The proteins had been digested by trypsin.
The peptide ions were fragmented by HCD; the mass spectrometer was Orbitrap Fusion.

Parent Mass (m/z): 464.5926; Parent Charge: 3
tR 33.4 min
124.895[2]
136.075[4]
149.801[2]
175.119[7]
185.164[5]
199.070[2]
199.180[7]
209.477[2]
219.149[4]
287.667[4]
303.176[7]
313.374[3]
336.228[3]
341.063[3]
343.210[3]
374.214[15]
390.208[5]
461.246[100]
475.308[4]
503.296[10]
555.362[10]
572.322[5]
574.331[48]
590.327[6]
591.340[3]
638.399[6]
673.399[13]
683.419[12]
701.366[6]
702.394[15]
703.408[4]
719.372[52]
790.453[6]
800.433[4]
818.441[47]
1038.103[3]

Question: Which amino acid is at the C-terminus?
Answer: R (arginine).

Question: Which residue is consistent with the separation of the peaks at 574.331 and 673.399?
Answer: For a gap of 99.068, the match is valine (V), with residue mass 99.068.

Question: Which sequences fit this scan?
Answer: {"KGGFLSEVISAQR": 0.99}

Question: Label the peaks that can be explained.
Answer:
175.119 → y(1)
287.667 → y(5)++
303.176 → y(2)
374.214 → y(3)
461.246 → y(4)
503.296 → b(5)
572.322 → b(6)-H2O
574.331 → y(5)
590.327 → b(6)
673.399 → y(6)
701.366 → b(7)-H2O
719.372 → b(7)
800.433 → b(8)-H2O
818.441 → b(8)

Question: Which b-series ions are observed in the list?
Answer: b5, b6, b7 and b8.

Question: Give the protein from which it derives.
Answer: Uncharacterized protein (FEAC_18280, A0A0D8FTL5), residues 50 to 62.

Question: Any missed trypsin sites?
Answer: Missed after K1; count 1.

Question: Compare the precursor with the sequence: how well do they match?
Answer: Error in ppm: -0.6 (calculated m/z 464.5929).